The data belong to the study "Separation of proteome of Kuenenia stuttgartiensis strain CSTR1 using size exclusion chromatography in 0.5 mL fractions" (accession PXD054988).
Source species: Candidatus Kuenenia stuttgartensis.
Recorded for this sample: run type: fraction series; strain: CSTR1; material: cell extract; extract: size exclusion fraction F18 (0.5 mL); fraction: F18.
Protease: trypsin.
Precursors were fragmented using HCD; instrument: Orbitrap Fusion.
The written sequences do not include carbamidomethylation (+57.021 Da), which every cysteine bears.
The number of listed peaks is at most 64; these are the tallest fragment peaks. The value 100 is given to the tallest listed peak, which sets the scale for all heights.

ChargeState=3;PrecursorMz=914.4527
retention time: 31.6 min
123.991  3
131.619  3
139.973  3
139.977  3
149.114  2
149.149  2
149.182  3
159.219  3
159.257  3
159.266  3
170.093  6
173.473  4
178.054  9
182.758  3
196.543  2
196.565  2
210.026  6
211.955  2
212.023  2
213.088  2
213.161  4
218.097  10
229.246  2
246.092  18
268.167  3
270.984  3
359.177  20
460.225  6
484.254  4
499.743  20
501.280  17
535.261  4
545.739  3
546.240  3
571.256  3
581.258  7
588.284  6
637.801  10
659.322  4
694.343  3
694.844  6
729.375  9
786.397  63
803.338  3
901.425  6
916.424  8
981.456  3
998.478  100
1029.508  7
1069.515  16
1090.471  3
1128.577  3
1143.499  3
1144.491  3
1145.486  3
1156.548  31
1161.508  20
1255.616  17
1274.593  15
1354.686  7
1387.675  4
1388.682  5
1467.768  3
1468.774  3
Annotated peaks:
213.088: int(PD)
213.161: int(LV)
218.097: a2
246.092: b2
359.177: b3
460.225: b4
484.254: y4-NH3
499.743: y9++
501.280: y4
535.261: y10++
571.256: b6-NH3
588.284: b6
659.322: b7
729.375: y6
786.397: y7
901.425: y8
981.456: y9-NH3
998.478: y9
1069.515: y10
1090.471: b11
1143.499: b12-H2O
1144.491: b12-NH3
1145.486: b12-NH3 isotope
1156.548: y11
1161.508: b12
1255.616: y12
1274.593: b13
1354.686: y13
1387.675: b14
1388.682: b14 isotope
1467.768: y14
1468.774: y14 isotope
Shortlist:
1) NMITGAAQMDGAILVVSAPDGPMPQTR - 99%
Modifications: none
Monoisotopic mass: 2740.3346 Da
Intensity explained: 78%
Bonds covered: 17 of 26
Stretches of unproven order: N1-M2, G5-A6, Q8-G11, P22-M23, P24-R27